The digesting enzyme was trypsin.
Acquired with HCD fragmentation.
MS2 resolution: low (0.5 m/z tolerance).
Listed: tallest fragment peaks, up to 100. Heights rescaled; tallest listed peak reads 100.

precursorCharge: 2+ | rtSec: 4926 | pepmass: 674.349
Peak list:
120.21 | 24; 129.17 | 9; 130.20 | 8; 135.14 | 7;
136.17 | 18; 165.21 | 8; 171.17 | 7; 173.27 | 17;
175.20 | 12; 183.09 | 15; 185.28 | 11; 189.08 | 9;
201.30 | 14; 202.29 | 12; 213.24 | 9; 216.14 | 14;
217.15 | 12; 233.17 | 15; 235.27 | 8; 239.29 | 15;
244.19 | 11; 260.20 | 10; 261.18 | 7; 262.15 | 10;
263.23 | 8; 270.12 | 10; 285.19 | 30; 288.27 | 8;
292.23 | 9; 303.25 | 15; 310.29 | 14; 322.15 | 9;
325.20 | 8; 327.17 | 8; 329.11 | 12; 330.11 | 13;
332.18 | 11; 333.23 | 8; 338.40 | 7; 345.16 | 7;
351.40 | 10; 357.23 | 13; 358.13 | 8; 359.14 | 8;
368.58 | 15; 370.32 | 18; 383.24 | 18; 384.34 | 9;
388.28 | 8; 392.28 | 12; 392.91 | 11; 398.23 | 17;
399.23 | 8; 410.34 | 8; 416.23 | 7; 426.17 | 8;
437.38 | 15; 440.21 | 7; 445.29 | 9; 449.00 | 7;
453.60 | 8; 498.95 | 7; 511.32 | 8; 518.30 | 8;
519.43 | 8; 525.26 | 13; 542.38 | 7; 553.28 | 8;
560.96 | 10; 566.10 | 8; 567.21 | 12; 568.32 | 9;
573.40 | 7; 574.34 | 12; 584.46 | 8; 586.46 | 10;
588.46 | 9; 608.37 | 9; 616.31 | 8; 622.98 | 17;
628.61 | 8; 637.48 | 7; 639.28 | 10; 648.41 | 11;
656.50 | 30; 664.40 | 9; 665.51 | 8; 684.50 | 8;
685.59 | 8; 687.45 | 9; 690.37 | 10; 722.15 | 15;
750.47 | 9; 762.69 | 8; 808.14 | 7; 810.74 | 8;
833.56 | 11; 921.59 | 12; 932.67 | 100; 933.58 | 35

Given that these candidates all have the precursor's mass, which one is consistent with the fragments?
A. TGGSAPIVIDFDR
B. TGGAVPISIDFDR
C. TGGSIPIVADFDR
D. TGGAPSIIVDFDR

C
Looking at matched b and y ions, we get 7 for A, 5 for B, 9 for C and 6 for D.

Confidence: confident
Ions assigned: {"y1": 175.20, "y3": 437.38, "y8": 932.67, "b3": 216.14, "b4": 303.25, "b5": 416.23, "b4-H2O": 285.19, "b5-H2O": 398.23, "b7-H2O": 608.37, "a5": 388.28, "imm F": 120.21, "y8+i": 933.58}